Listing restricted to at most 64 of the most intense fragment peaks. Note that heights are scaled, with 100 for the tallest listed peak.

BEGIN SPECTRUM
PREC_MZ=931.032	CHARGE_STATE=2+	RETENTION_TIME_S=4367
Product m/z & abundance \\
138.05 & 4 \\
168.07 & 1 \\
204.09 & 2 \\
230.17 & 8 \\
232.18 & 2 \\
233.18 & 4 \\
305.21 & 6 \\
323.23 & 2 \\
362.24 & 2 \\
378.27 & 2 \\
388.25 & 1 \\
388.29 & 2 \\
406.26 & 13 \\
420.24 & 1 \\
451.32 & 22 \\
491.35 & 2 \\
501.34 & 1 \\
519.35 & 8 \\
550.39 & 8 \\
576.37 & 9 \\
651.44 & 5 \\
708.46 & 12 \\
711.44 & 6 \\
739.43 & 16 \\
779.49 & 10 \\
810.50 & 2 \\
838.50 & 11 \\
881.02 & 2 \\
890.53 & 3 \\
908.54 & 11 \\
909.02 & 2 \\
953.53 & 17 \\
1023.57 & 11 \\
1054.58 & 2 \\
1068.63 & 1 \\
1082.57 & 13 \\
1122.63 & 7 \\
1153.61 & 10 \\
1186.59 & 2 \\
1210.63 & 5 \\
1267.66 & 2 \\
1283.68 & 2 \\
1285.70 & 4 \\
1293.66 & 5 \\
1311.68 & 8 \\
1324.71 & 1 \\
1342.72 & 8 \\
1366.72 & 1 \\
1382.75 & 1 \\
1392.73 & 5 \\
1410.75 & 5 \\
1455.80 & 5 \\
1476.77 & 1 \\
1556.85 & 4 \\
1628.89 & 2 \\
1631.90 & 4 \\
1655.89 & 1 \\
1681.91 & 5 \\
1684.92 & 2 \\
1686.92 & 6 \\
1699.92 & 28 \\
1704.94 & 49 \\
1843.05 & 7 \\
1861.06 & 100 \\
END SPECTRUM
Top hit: (tmtpro)-TLGYVDEAGTVK(tmtpro), 99%
Chemical formula: C71[13C]14H139N15[15N]4O26; Calculated mass: 1860.0490 Da; Matched intensity: 71%; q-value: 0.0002; Observed mass: 1860.049 Da; Residues the ladder does not order: none
Assigned peaks:
- 451.32: y1
- 550.39: y2
- 651.44: y3
- 708.46: y4
- 779.49: y5
- 908.54: y6
- 1023.57: y7
- 1122.63: y8
- 1285.70: y9
- 1342.72: y10
- 1455.80: y11
- 406.26: b1
- 519.35: b2
- 576.37: b3
- 739.43: b4
- 838.50: b5
- 953.53: b6
- 1082.57: b7
- 1153.61: b8
- 1210.63: b9
- 1311.68: b10
- 1410.75: b11
- 890.53: y6-H2O
- 1324.71: y10-H2O
- 501.34: b2-H2O
- 1293.66: b10-H2O
- 1392.73: b11-H2O
- 378.27: a1
- 491.35: a2
- 711.44: a4
- 810.50: a5
- 1054.58: a7
- 1283.68: a10
- 1382.75: a11
- 1861.06: prec
- 305.21: tag ion

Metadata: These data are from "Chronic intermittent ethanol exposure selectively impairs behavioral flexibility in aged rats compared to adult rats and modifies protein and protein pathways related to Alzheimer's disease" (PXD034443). The biological material was derived from Rattus norvegicus. Digestion protease: trypsin. Acquisition instrument: Q Exactive HF.